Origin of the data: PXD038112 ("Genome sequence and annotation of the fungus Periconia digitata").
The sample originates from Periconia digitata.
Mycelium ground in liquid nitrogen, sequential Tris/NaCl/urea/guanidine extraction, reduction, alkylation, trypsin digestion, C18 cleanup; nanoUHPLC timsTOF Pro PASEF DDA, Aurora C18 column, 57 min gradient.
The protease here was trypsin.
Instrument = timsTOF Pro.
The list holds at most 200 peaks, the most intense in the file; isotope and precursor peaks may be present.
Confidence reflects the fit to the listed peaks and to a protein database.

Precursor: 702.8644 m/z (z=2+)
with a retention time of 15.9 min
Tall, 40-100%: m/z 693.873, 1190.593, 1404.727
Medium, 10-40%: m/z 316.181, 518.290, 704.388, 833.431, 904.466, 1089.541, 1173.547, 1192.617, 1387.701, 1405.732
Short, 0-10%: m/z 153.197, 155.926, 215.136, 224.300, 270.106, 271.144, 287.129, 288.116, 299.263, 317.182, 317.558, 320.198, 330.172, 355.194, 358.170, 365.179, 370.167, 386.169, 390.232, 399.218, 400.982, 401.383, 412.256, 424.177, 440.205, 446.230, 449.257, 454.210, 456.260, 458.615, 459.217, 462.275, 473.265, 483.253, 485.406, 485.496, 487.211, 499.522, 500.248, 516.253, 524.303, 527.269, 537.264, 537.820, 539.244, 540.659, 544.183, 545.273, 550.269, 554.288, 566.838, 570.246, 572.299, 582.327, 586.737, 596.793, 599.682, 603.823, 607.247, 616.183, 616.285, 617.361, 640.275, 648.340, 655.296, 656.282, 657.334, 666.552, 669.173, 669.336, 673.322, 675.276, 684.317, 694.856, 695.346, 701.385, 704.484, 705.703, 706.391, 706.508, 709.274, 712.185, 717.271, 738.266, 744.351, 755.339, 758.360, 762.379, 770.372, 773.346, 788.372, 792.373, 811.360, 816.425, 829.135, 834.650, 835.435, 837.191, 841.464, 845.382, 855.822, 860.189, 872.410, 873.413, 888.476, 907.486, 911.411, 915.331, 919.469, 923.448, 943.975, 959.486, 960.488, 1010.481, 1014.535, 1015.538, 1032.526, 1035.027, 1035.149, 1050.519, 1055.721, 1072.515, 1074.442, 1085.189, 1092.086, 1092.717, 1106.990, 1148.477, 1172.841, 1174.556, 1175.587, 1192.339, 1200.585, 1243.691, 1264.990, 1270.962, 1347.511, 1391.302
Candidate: TITGQAESVAQTAK
ID confidence: confident, 99%
Modifications: none
Formula: C58H101N17O23
Calculated mass: 1403.7256 Da
Bonds covered: 7 of 13
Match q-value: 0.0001
Protein match: Cytochrome b-c1 complex subunit 2, mitochondrial (PDIGIT_LOCUS4020, A0A9W4U9T1)
Residues: 341-354
Species: Periconia digitata
Measured neutral mass: 1403.714 Da
Termini: one end was not made by the enzyme
Order taken from the database: T1-I2, E7-S8, A10-K14
Annotation: 215.136 (b2) | 270.106 (AES-H2O internal) | 288.116 (AES internal) | 316.181 (b3) | 317.182 (b3 iso1) | 355.194 (b4-H2O) | 358.170 (TGQA internal) | 483.253 (b5-H2O) | 518.290 (y5) | 545.273 (y11^2) | 554.288 (b6-H2O) | 572.299 (b6) | 617.361 (y6) | 684.317 (b7-NH3) | 770.372 (b8-H2O) | 788.372 (b8) | 833.431 (y8) | 904.466 (y9) | 1032.526 (y10) | 1072.515 (y11-NH3) | 1089.541 (y11) | 1190.593 (y12) | 1404.727 (p) | 1405.732 (p iso1)